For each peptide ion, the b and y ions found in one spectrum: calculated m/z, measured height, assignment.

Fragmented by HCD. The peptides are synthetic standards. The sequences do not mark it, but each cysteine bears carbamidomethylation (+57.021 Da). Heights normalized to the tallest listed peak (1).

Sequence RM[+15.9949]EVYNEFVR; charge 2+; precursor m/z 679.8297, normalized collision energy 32
• 175.119 Th / 1.00 y1
• 274.187 Th / 0.05 y2
• 405.184 Th / 0.04 b6^2
• 421.256 Th / 0.42 y3
• 433.186 Th / 0.06 b3
• 469.705 Th / 0.09 b7^2
• 532.255 Th / 0.05 b4
• 550.298 Th / 0.06 y4
• 664.341 Th / 0.11 y5
• 695.318 Th / 0.06 b5
• 809.361 Th / 0.10 b6
• 827.405 Th / 0.22 y6
• 926.473 Th / 0.31 y7
• 938.404 Th / 0.32 b7
• 1055.516 Th / 0.32 y8
• 1085.472 Th / 0.13 b8
• 1184.541 Th / 0.11 b9
• 1202.551 Th / 0.11 y9

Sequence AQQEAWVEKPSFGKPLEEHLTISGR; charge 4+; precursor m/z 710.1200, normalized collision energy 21
• 200.103 Th / 0.57 b2
• 708.720 Th / 0.14 y19^3
• 770.746 Th / 0.29 y20^3
• 794.425 Th / 0.29 y21^3
• 837.439 Th / 0.43 y22^3
• 880.126 Th / 1.00 y23^3

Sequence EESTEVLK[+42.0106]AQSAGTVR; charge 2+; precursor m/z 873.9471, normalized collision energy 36
• 175.119 Th / 0.18 y1
• 259.092 Th / 0.18 b2
• 274.187 Th / 0.05 y2
• 346.124 Th / 0.06 b3
• 375.235 Th / 0.02 y3
• 432.257 Th / 0.14 y4
• 447.172 Th / 0.04 b4
• 503.294 Th / 0.12 y5
• 576.215 Th / 0.04 b5
• 590.326 Th / 0.30 y6
• 718.384 Th / 0.40 y7
• 789.421 Th / 1.00 y8
• 959.527 Th / 0.87 y9
• 1072.611 Th / 0.93 y10
• 1171.679 Th / 0.45 y11
• 1300.722 Th / 0.15 y12
• 1401.770 Th / 0.06 y13
• 1488.802 Th / 0.05 y14

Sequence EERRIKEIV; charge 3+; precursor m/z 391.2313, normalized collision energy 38
• 118.086 Th / 0.59 y1
• 231.170 Th / 0.03 y2
• 259.092 Th / 0.02 b2
• 286.151 Th / 0.30 b4^2
• 342.693 Th / 0.08 b5^2
• 406.741 Th / 1.00 b6^2
• 415.194 Th / 0.06 b3
• 471.262 Th / 0.70 b7^2
• 527.804 Th / 0.03 b8^2
• 571.295 Th / 0.03 b4
• 684.379 Th / 0.16 b5
• 812.474 Th / 0.05 b6
• 941.516 Th / 0.03 b7

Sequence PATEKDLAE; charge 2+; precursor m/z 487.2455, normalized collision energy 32
• 148.060 Th / 0.71 y1
• 169.097 Th / 1.00 b2
• 219.098 Th / 0.39 y2
• 270.145 Th / 0.24 b3
• 321.658 Th / 0.14 b6^2
• 378.200 Th / 0.11 b7^2
• 399.187 Th / 0.16 b4
• 527.282 Th / 0.13 b5
• 575.304 Th / 0.39 y5
• 642.309 Th / 0.16 b6
• 704.346 Th / 0.15 y6
• 805.394 Th / 0.86 y7
• 826.430 Th / 0.13 b8
• 876.431 Th / 0.62 y8

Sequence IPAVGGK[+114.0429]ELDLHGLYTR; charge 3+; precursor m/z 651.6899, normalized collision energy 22
• 211.144 Th / 0.14 b2
• 282.181 Th / 0.14 b3
• 373.701 Th / 0.11 y6^2
• 381.250 Th / 0.25 b4
• 430.243 Th / 0.39 y7^2
• 438.271 Th / 0.04 b5
• 439.230 Th / 0.04 y3
• 487.756 Th / 0.04 y8^2
• 544.298 Th / 0.07 y9^2
• 604.338 Th / 0.07 b11^2
• 609.336 Th / 0.25 y5
• 672.867 Th / 0.18 b12^2
• 701.378 Th / 0.07 b13^2
• 746.394 Th / 0.11 y6
• 758.399 Th / 0.18 y12^2
• 786.910 Th / 1.00 y13^2
• 836.444 Th / 0.46 y14^2
• 871.963 Th / 0.86 y15^2
• 920.489 Th / 0.39 y16^2
• 974.505 Th / 0.04 y8
• 1094.584 Th / 0.18 b10

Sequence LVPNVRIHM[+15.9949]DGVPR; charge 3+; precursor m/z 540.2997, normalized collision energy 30
• 175.119 Th / 0.02 y1
• 213.160 Th / 0.11 b2
• 272.172 Th / 0.02 y2
• 345.666 Th / 0.01 y6^2
• 428.262 Th / 0.11 y4
• 543.289 Th / 0.03 y5
• 548.788 Th / 0.02 y9^2
• 598.322 Th / 0.04 y10^2
• 655.343 Th / 0.10 y11^2
• 690.324 Th / 0.02 y6
• 703.870 Th / 1.00 y12^2
• 753.404 Th / 0.02 y13^2

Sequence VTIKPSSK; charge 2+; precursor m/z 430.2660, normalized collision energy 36
• 147.113 Th / 0.18 y1
• 201.123 Th / 0.16 b2
• 234.145 Th / 0.14 y2
• 321.177 Th / 0.13 y3
• 380.732 Th / 0.07 y7^2
• 418.230 Th / 1.00 y4
• 546.325 Th / 0.33 y5
• 659.409 Th / 0.11 y6
• 760.456 Th / 0.14 y7